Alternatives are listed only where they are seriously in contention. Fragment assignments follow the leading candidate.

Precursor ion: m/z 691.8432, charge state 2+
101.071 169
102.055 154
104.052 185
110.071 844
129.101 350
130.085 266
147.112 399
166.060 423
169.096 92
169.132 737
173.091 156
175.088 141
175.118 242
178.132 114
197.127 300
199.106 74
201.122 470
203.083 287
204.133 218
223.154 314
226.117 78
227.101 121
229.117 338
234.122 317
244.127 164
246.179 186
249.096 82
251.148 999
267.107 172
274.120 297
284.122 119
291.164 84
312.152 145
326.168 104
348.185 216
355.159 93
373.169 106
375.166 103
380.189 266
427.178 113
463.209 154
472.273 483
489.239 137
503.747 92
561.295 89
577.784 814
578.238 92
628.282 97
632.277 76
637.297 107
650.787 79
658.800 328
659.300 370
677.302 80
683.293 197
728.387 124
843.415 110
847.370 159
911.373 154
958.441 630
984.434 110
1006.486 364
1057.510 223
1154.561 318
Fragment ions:
  147.112 y1
  246.179 y2
  472.273 y4
  728.387 y6
  843.415 y7
  958.441 y8
  1057.510 y9
  1154.561 y10
  577.784 y10(2+)
  229.117 b2
  326.168 b3
  129.101 y1-H2O
  130.085 y1-NH3
  201.122 a2
  312.152 int PVD
  355.159 int QPE
  427.178 int PVDD
  683.293 int PVDDQQ
  101.071 Q immonium
  102.055 E immonium
Candidate: VEPVDDQQPEVK
Est. probability: 0.99
Modified residues: none | Molecular formula: C59H95N15O23 | Calculated monoisotopic mass: 1381.6725 Da | Cleavages seen: 8 of 11 | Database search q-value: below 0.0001 | From protein: Kinectin 1 (KTN1, A0A671USX8) | Position in protein: 227-238 | Species: Sparus aurata | Observed mass: 1381.672 Da | Order taken from the database: V1-E2, P9-E10
Probably co-isolated: LHETAAMAAQHSM[Oxidation]VDDGSGK/3 at m/z 691.31, with y2 204.133, b2 251.148, y3 291.164, y4 348.185, b3 380.189, y5 463.209, y6 578.238, y7 677.302, y9 911.373

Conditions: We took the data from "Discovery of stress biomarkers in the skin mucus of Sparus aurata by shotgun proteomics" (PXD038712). The sample material stems from Sparus aurata. Sample conditions: material: skin mucus; treatment: repeated net-handling. Digest: trypsin. The instrument was Q Exactive.